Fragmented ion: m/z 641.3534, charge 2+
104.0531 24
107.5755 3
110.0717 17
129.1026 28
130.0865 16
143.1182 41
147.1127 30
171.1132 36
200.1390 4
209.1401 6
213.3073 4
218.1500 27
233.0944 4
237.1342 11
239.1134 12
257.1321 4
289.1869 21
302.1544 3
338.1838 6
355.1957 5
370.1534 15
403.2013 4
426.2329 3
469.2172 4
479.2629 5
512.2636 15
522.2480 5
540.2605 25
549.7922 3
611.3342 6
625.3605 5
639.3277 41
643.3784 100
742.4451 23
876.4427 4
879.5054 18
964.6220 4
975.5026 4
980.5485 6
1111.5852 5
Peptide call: AVMTHVPGTVAAK [0.99]
Modifications: none; Molecular formula: C56H96N16O16S; Explained intensity: 95%; Bonds covered: 8 of 12; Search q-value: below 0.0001; Neutral mass: 1280.692 Da
Interpreted peaks: Imm-M (104.0531) | Imm-H (110.0717) | y1-H2O (129.1026) | y1-NH3 (130.0865) | a2 (143.1182) | y1 (147.1127) | b2 (171.1132) | y2-H2O (200.1390) | HV-CO internal (209.1401) | y2 (218.1500) | MT internal (233.0944) | HV internal (237.1342) | TH internal (239.1134) | y3 (289.1869) | b3 (302.1544) | THV internal (338.1838) | VPGT internal (355.1957) | MTH internal (370.1534) | b4 (403.2013) | PGTVA internal (426.2329) | a5 (512.2636) | b5-H2O (522.2480) | b5 (540.2605) | a6 (611.3342) | b6 (639.3277) | y7 (643.3784) | y8 (742.4451) | b9-H2O (876.4427) | y9 (879.5054) | b10-H2O (975.5026) | y10 (980.5485) | y11 (1111.5852)

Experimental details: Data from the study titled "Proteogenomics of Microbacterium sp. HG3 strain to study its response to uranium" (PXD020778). The sample derives from Microbacterium sp. Recorded for this sample: strain: HG3. Proteins were proteolysed with trypsin. Data were collected on Q Exactive HF.